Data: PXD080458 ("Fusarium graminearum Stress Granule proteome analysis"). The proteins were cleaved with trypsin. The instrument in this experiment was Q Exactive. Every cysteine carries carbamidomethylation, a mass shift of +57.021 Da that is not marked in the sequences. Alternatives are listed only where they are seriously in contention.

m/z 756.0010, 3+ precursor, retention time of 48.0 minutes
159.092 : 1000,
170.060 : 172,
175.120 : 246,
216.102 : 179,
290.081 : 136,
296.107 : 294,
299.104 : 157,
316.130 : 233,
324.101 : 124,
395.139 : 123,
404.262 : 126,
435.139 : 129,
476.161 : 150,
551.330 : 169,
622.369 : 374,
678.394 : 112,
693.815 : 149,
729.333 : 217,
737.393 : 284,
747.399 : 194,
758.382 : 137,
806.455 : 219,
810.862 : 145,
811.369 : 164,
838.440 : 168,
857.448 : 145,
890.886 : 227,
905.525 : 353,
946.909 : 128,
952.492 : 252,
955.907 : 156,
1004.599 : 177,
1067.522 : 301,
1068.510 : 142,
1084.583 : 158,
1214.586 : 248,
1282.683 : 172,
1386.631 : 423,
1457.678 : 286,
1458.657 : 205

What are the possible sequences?
AVWECYAGDFDNTDAFTKR (confident, 99%)

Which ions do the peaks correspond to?
159.092: W immonium; 175.120: y1; 290.081: int(EC); 296.107: int(CY-28); 316.130: int(WE); 324.101: int(CY); 395.139: int(CYA); 404.262: y3; 476.161: int(WEC); 551.330: y4; 622.369: y5; 693.815: y12^2; 729.333: y13^2; 737.393: y6; 810.862: y14^2; 811.369: y14^2 iso1; 838.440: y7; 890.886: y15^2; 946.909: y16-17^2; 952.492: y8; 1067.522: y9; 1214.586: y10; 1386.631: y12; 1457.678: y13

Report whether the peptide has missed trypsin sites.
1, on the C-terminal side of K18.

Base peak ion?
The annotation at m/z 159.092 is W immonium, which stands for the immonium ion of tryptophan.

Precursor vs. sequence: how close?
A theoretical m/z of 756.0005 puts the error at +0.7 ppm.